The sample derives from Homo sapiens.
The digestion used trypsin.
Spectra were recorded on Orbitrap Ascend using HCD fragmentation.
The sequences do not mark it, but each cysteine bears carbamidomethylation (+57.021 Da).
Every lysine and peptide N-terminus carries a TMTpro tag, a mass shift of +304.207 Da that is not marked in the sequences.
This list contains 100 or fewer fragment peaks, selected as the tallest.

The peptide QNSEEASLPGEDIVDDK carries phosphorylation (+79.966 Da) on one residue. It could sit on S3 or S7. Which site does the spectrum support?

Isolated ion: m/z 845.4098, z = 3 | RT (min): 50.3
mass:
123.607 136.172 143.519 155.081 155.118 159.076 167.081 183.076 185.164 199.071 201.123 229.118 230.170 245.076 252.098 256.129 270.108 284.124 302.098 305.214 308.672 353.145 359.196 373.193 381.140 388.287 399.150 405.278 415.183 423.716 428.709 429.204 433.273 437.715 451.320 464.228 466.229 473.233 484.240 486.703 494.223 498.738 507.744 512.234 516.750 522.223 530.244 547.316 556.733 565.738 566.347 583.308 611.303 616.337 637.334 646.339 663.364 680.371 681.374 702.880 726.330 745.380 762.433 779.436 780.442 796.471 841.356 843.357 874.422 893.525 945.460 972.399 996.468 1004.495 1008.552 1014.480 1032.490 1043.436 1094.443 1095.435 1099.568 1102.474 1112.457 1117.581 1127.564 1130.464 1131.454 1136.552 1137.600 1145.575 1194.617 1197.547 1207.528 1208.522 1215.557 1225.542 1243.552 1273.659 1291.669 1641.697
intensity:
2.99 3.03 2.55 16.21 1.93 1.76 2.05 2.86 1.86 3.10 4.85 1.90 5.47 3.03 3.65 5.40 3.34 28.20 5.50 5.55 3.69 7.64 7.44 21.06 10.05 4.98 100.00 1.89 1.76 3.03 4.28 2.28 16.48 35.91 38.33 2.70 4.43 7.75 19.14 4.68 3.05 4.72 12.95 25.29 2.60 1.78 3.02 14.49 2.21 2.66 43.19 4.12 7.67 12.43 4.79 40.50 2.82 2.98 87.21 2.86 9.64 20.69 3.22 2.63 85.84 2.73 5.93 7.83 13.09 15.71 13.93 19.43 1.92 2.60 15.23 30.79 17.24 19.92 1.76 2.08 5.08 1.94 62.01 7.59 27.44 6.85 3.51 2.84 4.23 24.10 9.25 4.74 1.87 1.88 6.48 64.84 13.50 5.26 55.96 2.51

With the modification on S3 there is a fit to b(4) at 843.357, b(5) at 972.399 and b(6) at 1043.436; with it on S7 there is not. The modification is assigned to S3: QNS[+79.9663]EEASLPGEDIVDDK.

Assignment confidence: 99%
Fragment ions: internal-PG (155.081); internal-AS (159.076); internal-SL (201.123); internal-DI (229.118); internal-ED (245.076); internal-PGE (284.124); internal-GED (302.098); tag ion (305.214); internal-PGED (399.150); a(1) (405.278); internal-GEDI (415.183); b(1) (433.273); y(1) (451.320); internal-PGEDI (512.234); b(2) (547.316); y(2) (566.347); internal-PGEDIV (611.303); b(3)-H3PO4 (616.337); y(9)-H2O^2+ (637.334); y(9)^2+ (646.339); y(3)-H2O (663.364); y(3) (681.374); y(10)^2+ (702.880); b(4)-H3PO4 (745.380); y(4)-H2O (762.433); y(4) (780.442); b(4) (843.357); b(5)-H3PO4 (874.422); y(5) (893.525); b(6)-H3PO4 (945.460); b(5) (972.399); y(6) (1008.552); b(7)-H3PO4 (1032.490); b(6) (1043.436); a(7) (1102.474); b(7)-H2O (1112.457); b(7) (1130.464); y(7) (1137.600); b(8)-H3PO4 (1145.575); y(8) (1194.617); a(8) (1215.557); b(8)-H2O (1225.542); b(8) (1243.552); y(9)-H2O (1273.659); y(9) (1291.669); b(12) (1641.697)